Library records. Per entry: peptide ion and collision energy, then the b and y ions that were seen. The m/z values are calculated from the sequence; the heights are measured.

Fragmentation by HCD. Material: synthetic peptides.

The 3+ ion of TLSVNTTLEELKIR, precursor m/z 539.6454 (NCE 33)
(175.1190 55) <y1>, (215.1390 77) <b2>, (416.2980 18) <y3>
(501.3031 19) <y8^2+>, (551.8270 25) <y9^2+>, (608.8484 84) <y10^2+>
(658.4246 19) <y5>, (701.8986 100) <y12^2+>, (787.4672 45) <y6>
(900.5513 45) <y7>, (1001.5990 42) <y8>

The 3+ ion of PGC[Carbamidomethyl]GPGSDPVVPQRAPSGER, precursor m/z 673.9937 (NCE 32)
(155.0815 16) <b2>, (175.1190 15) <y1>, (181.0951 3) <y3^2+>
(315.1122 17) <b3>, (372.1336 9) <b4>, (499.2623 9) <y9^2+>
(545.2678 2) <y5>, (548.7965 3) <y10^2+>, (616.3049 3) <y6>
(646.8571 100) <y12^2+>, (704.3706 6) <y13^2+>, (728.2668 9) <b8>
(747.8866 5) <y14^2+>, (776.3973 7) <y15^2+>, (824.9237 23) <y16^2+>
(853.4344 28) <y17^2+>, (933.4498 6) <y18^2+>, (961.9605 13) <y19^2+>

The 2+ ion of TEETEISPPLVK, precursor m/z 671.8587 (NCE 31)
(147.1128 70) <y1>, (231.0975 89) <b2>, (246.1812 10) <y2>
(360.1401 29) <b3>, (461.1878 12) <b4>, (553.3708 100) <y5>
(621.3348 18) <y11^2+>, (640.4028 78) <y6>, (753.4869 38) <y7>
(882.5295 26) <y8>, (983.5771 30) <y9>, (1112.6198 32) <y10>

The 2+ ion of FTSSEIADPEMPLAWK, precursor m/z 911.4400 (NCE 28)
(147.1128 15) <y1>, (249.1234 15) <b2>, (333.1921 13) <y2>
(404.2292 7) <y3>, (552.2300 20) <b5>, (614.3661 50) <y5>
(665.3141 10) <b6>, (745.4066 12) <y6>, (971.5019 100) <y8>
(1086.5288 43) <y9>, (1157.5659 57) <y10>, (1270.6500 26) <y11>
(1399.6926 10) <y12>

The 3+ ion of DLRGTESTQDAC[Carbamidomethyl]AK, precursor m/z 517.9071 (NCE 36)
(147.1128 25) <y1>, (218.1499 32) <y2>, (229.1183 5) <b2>
(272.1479 2) <b5^2+>, (336.6692 3) <b6^2+>, (378.1806 44) <y3>
(380.1852 2) <b7^2+>, (385.2194 12) <b3>, (442.2408 3) <b4>
(449.2177 57) <y4>, (543.2885 43) <b5>, (564.2446 100) <y5>
(662.3015 2) <y12^2+>, (672.3311 92) <b6>, (692.3032 40) <y6>
(759.3632 36) <b7>, (793.3509 10) <y7>, (860.4108 11) <b8>
(880.3829 4) <y8>, (988.4694 2) <b9>